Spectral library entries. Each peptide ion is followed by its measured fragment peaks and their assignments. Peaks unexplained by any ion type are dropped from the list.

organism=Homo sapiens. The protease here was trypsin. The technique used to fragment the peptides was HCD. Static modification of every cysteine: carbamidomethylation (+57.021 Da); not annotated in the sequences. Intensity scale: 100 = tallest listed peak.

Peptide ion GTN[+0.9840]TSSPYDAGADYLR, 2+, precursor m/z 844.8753
- mass_to_charge: 1140.533; abundance: 100; ann: y10
- mass_to_charge: 1314.598; abundance: 37; ann: y12
- mass_to_charge: 765.391; abundance: 25; ann: y7
- mass_to_charge: 1227.568; abundance: 24; ann: y11
- mass_to_charge: 694.347; abundance: 21; ann: y6
- mass_to_charge: 880.415; abundance: 21; ann: y8
- mass_to_charge: 531.208; abundance: 20; ann: b6-H2O
- mass_to_charge: 189.087; abundance: 15; ann: int. TS
- mass_to_charge: 835.874; abundance: 14; ann: parent-H2O²⁺
- mass_to_charge: 175.119; abundance: 13; ann: y1
- mass_to_charge: 570.771; abundance: 11; ann: y10²⁺
- mass_to_charge: 1043.487; abundance: 10; ann: y9
- mass_to_charge: 451.268; abundance: 9; ann: y3
- mass_to_charge: 159.077; abundance: 5; ann: b2
- mass_to_charge: 217.082; abundance: 5; ann: int. TN[+0.9840]
- mass_to_charge: 256.092; abundance: 5; ann: b3-H2O
- mass_to_charge: 375.151; abundance: 4; ann: b4
- mass_to_charge: 549.218; abundance: 4; ann: b6
- mass_to_charge: 614.282; abundance: 4; ann: y11²⁺
- mass_to_charge: 357.140; abundance: 4; ann: b4-H2O
Chance of being right: 0.99

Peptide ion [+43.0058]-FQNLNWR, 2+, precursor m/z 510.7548
- mass_to_charge: 120.081; abundance: 100; ann: imm(F)
- mass_to_charge: 702.369; abundance: 62; ann: y5
- mass_to_charge: 163.087; abundance: 39; ann: a1
- mass_to_charge: 830.428; abundance: 30; ann: y6
- mass_to_charge: 475.241; abundance: 28; ann: y3
- mass_to_charge: 588.325; abundance: 20; ann: y4
- mass_to_charge: 101.071; abundance: 19; ann: imm(Q)
- mass_to_charge: 191.081; abundance: 16; ann: b1
- mass_to_charge: 361.200; abundance: 15; ann: y2
- mass_to_charge: 813.403; abundance: 14; ann: y6-NH3
- mass_to_charge: 175.119; abundance: 12; ann: y1
- mass_to_charge: 685.338; abundance: 9; ann: y5-NH3
- mass_to_charge: 319.140; abundance: 7; ann: b2
- mass_to_charge: 302.115; abundance: 6; ann: b2-NH3
- mass_to_charge: 159.092; abundance: 6; ann: imm(W)
- mass_to_charge: 415.718; abundance: 3; ann: y6²⁺
- mass_to_charge: 344.172; abundance: 3; ann: y2-NH3
- mass_to_charge: 228.135; abundance: 2; ann: int. NL
Chance of being right: 0.99

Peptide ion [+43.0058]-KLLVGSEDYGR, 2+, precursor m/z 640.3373
- mass_to_charge: 783.329; abundance: 100; ann: y7
- mass_to_charge: 882.399; abundance: 63; ann: y8
- mass_to_charge: 995.482; abundance: 55; ann: y9
- mass_to_charge: 395.205; abundance: 53; ann: y3
- mass_to_charge: 268.166; abundance: 50; ann: b2-NH3
- mass_to_charge: 257.198; abundance: 31; ann: a2
- mass_to_charge: 381.250; abundance: 25; ann: b3-NH3
- mass_to_charge: 285.193; abundance: 23; ann: b2
- mass_to_charge: 144.113; abundance: 21; ann: a1
- mass_to_charge: 175.119; abundance: 19; ann: y1
- mass_to_charge: 185.165; abundance: 17; ann: int. LV-CO
- mass_to_charge: 232.141; abundance: 14; ann: y2
- mass_to_charge: 398.277; abundance: 13; ann: b3
- mass_to_charge: 136.076; abundance: 12; ann: imm(Y)
- mass_to_charge: 726.307; abundance: 12; ann: y6
- mass_to_charge: 510.232; abundance: 11; ann: y4
- mass_to_charge: 215.114; abundance: 10; ann: y2-NH3
- mass_to_charge: 1108.567; abundance: 9; ann: y10
- mass_to_charge: 158.093; abundance: 6; ann: y1-NH3
- mass_to_charge: 213.160; abundance: 6; ann: int. LV
- mass_to_charge: 378.178; abundance: 5; ann: y3-NH3
- mass_to_charge: 270.182; abundance: 5; ann: int. LVG
- mass_to_charge: 389.131; abundance: 4; ann: int. GSED
- mass_to_charge: 765.318; abundance: 4; ann: y7-H2O
- mass_to_charge: 102.055; abundance: 4; ann: imm(E)
Chance of being right: 0.99